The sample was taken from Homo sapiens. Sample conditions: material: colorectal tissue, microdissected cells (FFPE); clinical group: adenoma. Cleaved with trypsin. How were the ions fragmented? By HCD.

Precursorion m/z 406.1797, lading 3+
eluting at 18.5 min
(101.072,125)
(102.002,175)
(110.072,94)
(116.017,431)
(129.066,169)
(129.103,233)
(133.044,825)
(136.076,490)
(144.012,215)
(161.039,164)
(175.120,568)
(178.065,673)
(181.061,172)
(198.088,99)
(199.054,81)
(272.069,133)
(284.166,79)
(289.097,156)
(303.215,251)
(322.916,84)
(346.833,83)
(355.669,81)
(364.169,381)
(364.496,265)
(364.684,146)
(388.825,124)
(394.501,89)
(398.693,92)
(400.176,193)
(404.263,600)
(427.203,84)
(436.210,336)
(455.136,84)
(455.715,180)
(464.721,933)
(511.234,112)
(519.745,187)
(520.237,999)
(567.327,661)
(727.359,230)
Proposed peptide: C[Carbamidomethyl]QGGSC[Carbamidomethyl]YTKR, very high, 99%
Elemental formula: C47H77N17O17S2 | Error: +3.9 ppm | Protein: Calcium-activated chloride channel regulator 1 (CLCA1, A8K7I4) | Protein positions: 200-209 | Organism: Homo sapiens | Order not shown by the fragments: C1-Q2, G4-S5
Labelled peaks: 101.072 imm. Q; 133.044 a1+; 136.076 imm. Y; 175.120 y1+; 272.069 b2-NH3+; 284.166 y4++; 289.097 b2+; 303.215 y2+; 355.669 y5-NH3++; 398.693 y6-H2O++; 400.176 p-H2O+++; 404.263 y3+; 427.203 y7-H2O++; 436.210 y7++; 455.715 y8-H2O++; 464.721 y8++; 519.745 y9-H2O++; 520.237 y9-NH3++; 567.327 y4+; 727.359 y5+